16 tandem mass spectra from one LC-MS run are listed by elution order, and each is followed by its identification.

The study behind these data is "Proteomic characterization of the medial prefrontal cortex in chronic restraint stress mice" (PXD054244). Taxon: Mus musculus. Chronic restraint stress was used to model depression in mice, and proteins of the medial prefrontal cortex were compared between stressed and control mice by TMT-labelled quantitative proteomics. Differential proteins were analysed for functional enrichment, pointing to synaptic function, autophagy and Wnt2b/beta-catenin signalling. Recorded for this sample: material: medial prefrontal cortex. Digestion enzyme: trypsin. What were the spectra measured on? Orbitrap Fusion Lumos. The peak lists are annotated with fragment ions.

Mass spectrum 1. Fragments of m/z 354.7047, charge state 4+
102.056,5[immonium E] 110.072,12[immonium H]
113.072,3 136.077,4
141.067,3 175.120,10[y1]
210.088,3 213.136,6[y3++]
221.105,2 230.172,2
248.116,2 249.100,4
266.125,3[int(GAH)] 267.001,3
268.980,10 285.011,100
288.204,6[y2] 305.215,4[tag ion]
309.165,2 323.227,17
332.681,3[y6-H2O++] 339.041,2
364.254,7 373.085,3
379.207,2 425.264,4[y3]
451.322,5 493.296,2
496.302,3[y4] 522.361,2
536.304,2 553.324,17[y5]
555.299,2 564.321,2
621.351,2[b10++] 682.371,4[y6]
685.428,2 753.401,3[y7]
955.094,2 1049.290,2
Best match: [TMTpro]-LGTSAEGAHLR
Conf.: 99%

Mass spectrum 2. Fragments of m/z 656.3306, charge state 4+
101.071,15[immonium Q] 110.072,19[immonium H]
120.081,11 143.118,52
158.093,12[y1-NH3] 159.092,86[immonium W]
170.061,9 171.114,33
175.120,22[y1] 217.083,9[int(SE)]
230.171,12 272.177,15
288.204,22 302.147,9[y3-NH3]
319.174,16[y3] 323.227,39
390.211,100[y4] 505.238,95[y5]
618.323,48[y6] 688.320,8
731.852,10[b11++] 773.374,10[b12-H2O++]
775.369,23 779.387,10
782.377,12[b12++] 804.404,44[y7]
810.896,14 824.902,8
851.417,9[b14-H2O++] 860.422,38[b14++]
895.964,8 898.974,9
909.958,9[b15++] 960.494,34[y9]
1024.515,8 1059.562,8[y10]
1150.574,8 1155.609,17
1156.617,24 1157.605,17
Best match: [TMTpro]-VASEQSSHATC[Carbamidomethyl]TVGVWIDAGSR
Conf.: 90%

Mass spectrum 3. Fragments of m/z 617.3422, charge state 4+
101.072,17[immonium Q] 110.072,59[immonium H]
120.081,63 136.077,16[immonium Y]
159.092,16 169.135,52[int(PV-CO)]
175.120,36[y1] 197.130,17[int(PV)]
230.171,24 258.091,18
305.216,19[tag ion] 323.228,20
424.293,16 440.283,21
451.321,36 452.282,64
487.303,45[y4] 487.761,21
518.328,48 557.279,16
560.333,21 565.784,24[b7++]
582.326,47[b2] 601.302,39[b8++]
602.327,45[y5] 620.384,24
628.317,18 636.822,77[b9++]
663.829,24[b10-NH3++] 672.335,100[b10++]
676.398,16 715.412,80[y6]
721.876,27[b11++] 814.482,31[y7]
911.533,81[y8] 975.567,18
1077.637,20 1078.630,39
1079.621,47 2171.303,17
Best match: [TMTpro]-NYPEGHQAAAVLPVLDLAQR
Conf.: 99%

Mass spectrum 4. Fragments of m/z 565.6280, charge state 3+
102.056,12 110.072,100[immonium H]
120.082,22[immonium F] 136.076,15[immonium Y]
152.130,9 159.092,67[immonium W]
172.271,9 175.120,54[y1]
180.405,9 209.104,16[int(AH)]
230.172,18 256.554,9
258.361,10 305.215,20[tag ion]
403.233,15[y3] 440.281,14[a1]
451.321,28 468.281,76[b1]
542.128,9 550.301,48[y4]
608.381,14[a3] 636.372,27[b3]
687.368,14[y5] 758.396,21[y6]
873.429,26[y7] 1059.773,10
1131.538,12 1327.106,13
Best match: [TMTpro]-YPAWDAHFIDR
Conf.: 99%

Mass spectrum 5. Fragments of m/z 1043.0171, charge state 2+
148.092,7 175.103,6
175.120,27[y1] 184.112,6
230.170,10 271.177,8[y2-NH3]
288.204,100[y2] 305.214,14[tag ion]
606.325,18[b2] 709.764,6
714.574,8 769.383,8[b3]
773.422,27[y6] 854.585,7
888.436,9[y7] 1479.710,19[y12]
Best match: [TMTpro]-WDYTAQQDQELDIR
Conf.: 90%

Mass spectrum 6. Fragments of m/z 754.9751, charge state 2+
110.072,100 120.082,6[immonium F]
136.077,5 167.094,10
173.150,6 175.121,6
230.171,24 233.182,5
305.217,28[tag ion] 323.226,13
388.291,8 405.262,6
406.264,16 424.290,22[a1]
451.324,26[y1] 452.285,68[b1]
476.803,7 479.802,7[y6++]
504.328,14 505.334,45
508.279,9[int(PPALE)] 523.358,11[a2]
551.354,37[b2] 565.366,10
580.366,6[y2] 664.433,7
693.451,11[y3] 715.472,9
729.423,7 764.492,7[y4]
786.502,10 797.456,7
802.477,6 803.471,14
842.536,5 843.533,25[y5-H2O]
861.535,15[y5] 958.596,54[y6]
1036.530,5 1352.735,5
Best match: [TMTpro]-FVPPALEK[TMTpro]
Conf.: 99%

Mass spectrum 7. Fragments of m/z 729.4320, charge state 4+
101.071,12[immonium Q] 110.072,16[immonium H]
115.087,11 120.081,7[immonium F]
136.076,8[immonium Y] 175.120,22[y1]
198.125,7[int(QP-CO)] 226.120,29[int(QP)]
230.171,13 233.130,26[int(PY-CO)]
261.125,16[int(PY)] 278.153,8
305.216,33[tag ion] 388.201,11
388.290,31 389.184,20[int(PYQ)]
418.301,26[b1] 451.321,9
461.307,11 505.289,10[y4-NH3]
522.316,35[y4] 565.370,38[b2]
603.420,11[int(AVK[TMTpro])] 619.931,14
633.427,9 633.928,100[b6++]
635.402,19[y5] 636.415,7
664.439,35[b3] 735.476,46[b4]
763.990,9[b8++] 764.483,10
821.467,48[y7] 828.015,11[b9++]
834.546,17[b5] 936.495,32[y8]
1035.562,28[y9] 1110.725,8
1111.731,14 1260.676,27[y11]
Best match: [TMTpro]-LFVAVK[TMTpro]PYQPQVDGEIPLHR
Conf.: 99%

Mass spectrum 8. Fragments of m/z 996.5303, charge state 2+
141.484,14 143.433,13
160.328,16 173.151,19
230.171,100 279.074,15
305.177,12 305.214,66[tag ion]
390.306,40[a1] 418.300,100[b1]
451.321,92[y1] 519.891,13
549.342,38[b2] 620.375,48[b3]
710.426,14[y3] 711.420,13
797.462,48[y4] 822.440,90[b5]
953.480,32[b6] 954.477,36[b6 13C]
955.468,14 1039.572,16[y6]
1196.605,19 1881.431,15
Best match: [TMTpro]-LMASDMIESC[Carbamidomethyl]VK[TMTpro]
Conf.: 99%

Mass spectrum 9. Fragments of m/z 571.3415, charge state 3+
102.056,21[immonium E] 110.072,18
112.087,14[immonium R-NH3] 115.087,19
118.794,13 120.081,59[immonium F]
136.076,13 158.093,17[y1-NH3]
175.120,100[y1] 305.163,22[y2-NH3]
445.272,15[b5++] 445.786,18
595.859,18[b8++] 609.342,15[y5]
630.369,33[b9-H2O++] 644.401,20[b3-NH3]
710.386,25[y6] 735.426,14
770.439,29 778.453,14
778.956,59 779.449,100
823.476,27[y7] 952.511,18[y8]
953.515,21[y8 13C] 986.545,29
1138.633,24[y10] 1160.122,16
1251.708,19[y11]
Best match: [TMTpro]-RLSVELTSSLFR
Conf.: 99%

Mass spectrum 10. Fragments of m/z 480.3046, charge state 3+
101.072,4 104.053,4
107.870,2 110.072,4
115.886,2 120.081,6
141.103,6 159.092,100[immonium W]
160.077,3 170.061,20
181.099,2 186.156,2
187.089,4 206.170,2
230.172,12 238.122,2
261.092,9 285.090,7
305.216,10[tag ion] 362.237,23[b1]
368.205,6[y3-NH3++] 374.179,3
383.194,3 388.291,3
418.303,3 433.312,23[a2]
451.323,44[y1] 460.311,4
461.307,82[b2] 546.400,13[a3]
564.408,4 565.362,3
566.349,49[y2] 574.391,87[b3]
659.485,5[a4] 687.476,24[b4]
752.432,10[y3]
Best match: [TMTpro]-GVLLWDK[TMTpro]
Conf.: 99%

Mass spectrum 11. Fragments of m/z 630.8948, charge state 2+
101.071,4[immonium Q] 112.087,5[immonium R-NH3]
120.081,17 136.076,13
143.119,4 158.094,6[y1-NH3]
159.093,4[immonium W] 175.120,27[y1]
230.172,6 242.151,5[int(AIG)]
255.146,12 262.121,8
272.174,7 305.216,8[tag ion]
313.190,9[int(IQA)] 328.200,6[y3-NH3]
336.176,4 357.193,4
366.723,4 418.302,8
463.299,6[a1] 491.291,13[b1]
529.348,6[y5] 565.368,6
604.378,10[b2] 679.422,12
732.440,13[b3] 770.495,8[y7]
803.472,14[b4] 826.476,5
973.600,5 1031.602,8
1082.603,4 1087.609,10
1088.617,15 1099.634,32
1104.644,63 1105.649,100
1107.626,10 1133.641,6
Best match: [TMTpro]-WIQAIGLR
Conf.: 99%

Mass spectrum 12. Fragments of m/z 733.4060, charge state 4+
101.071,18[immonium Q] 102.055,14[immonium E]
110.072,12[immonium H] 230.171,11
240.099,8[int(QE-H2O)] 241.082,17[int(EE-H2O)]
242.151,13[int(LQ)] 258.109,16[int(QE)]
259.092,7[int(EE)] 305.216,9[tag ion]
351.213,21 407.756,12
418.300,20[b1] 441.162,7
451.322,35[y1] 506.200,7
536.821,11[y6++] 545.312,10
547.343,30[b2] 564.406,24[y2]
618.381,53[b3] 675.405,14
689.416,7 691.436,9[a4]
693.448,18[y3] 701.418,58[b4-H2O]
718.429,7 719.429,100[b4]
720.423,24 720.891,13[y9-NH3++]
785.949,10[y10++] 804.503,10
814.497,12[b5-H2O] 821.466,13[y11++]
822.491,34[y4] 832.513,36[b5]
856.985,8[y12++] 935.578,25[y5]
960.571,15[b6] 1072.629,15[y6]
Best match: [TMTpro]-LEATLQEEAAIQQEHLEELK[TMTpro]
Conf.: 99%

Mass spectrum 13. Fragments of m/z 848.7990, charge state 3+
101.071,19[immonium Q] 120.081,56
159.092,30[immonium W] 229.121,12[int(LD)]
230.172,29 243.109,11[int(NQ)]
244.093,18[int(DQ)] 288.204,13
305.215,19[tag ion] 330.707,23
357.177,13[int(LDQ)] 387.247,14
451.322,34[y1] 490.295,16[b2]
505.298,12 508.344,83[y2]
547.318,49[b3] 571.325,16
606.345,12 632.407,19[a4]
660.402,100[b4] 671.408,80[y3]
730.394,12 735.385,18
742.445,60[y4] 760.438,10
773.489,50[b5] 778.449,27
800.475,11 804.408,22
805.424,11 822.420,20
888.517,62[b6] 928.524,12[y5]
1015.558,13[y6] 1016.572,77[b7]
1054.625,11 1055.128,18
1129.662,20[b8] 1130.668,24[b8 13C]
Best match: [TMTpro]-GQGLLDQISNQASWAYGK[TMTpro]
Conf.: 99%

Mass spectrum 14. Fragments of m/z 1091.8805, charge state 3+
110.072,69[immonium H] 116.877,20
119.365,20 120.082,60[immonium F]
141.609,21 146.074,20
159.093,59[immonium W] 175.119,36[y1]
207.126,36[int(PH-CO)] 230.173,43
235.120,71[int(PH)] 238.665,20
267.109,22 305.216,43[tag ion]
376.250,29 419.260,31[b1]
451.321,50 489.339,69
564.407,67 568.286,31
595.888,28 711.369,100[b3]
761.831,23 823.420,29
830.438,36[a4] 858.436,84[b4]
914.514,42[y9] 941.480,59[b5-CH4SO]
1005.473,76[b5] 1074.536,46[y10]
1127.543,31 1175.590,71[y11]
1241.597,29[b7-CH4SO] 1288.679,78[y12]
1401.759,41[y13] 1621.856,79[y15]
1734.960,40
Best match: [TMTpro]-NYEFM[Oxidation]WNPHLGYILTC[Carbamidomethyl]PSNLGTGLR
Conf.: 90%

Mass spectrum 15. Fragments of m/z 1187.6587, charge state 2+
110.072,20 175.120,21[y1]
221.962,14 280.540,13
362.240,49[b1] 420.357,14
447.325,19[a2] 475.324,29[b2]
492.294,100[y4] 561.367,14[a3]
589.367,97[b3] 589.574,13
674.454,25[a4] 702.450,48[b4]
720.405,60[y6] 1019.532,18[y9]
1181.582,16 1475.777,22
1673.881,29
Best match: [TMTpro]-GINLPTPTGLSPSDLDAFVR
Conf.: 90%

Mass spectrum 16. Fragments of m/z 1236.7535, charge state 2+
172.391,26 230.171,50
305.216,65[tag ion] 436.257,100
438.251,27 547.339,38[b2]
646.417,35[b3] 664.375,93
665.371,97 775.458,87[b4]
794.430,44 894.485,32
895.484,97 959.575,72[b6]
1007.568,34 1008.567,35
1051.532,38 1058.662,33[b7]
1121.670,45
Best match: [TMTpro]-ELVEIAVPENLVGAILGK[TMTpro]
Conf.: 90%